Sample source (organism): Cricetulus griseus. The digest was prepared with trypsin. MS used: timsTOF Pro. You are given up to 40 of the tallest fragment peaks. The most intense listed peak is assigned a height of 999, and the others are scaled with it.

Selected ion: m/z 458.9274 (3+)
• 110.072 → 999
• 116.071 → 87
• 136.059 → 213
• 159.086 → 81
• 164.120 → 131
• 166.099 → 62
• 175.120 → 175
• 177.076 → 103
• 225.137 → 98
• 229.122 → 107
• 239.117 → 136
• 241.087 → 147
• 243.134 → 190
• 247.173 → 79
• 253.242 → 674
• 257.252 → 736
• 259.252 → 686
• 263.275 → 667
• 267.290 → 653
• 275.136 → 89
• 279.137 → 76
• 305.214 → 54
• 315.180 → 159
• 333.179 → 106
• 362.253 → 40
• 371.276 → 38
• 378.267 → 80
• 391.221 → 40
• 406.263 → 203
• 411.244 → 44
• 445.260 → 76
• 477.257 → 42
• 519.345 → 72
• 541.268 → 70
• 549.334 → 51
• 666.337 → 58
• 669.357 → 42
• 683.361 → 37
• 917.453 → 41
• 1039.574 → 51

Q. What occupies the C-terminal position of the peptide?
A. R (arginine).

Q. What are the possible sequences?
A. (+304.21)-TLETNTHVR
Certainty: 0.90
Other candidates: none found

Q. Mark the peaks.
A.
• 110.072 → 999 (imm H)
• 116.071 → 87 (?)
• 136.059 → 213 (?)
• 159.086 → 81 (?)
• 164.120 → 131 (?)
• 166.099 → 62 (?)
• 175.120 → 175 (y1)
• 177.076 → 103 (?)
• 225.137 → 98 (?)
• 229.122 → 107 (?)
• 239.117 → 136 (?)
• 241.087 → 147 (?)
• 243.134 → 190 (y6^3)
• 247.173 → 79 (?)
• 253.242 → 674 (?)
• 257.252 → 736 (?)
• 259.252 → 686 (?)
• 263.275 → 667 (?)
• 267.290 → 653 (?)
• 275.136 → 89 (?)
• 279.137 → 76 (?)
• 305.214 → 54 (whole tag)
• 315.180 → 159 (?)
• 333.179 → 106 (?)
• 362.253 → 40 (?)
• 371.276 → 38 (?)
• 378.267 → 80 (a1)
• 391.221 → 40 (?)
• 406.263 → 203 (b1)
• 411.244 → 44 (y3)
• 445.260 → 76 (?)
• 477.257 → 42 (?)
• 519.345 → 72 (b2)
• 541.268 → 70 (?)
• 549.334 → 51 (?)
• 666.337 → 58 (?)
• 669.357 → 42 (?)
• 683.361 → 37 (?)
• 917.453 → 41 (?)
• 1039.574 → 51 (?)